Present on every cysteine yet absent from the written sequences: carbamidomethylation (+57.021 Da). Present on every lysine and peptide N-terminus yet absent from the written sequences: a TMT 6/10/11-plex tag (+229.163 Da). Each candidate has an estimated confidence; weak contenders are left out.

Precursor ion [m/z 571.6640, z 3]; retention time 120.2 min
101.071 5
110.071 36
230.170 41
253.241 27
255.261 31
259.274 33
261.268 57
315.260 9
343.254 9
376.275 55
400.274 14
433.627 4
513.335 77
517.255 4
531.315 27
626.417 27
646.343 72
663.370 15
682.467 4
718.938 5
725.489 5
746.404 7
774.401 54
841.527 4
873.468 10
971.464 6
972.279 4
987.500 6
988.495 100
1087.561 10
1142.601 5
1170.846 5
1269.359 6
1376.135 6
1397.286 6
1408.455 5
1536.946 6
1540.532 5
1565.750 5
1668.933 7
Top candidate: IGMDQVDVIHK
Probability correct: 99%
Other candidates: none found
Modifications: only the fixed ones
Chemical formula: C70[13C]8H131N17[15N]2O21S
Intensity explained: 69%
Protein match: Dipeptidase (MGAL_10B022806, A0A8B6DQE9)
Organism: Mytilus galloprovincialis
Neutral mass: 1711.970 Da
Fragment annotation:
101.071 5 imm Q
110.071 36 imm H
230.170 41 whole tag
253.241 27 unassigned
255.261 31 unassigned
259.274 33 unassigned
261.268 57 unassigned
315.260 9 a1
343.254 9 b1
376.275 55 y1
400.274 14 b2
433.627 4 unassigned
513.335 77 y2
517.255 4 unassigned
531.315 27 b3
626.417 27 y3
646.343 72 b4
663.370 15 unassigned
682.467 4 unassigned
718.938 5 unassigned
725.489 5 y4
746.404 7 a5
774.401 54 b5
841.527 4 unassigned
873.468 10 b6
971.464 6 b7-NH3
972.279 4 unassigned
987.500 6 unassigned
988.495 100 b7
1087.561 10 b8
1142.601 5 unassigned
1170.846 5 unassigned
1269.359 6 unassigned
1376.135 6 unassigned
1397.286 6 unassigned
1408.455 5 unassigned
1536.946 6 unassigned
1540.532 5 unassigned
1565.750 5 unassigned
1668.933 7 unassigned

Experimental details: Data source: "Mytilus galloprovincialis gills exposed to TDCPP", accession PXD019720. In terms of species, the sample is from Mytilus galloprovincialis. Experimental condition: run type: fraction series; material: gills; mixed conditions: control, solvent control (acetone) and TDCPP 10 µg/L at 7 and 28 days; extract: high pH reversed-phase peptide fraction; fraction: fraction 5. Enzymatic digestion was performed using trypsin. Which instrument? LTQ Orbitrap Elite.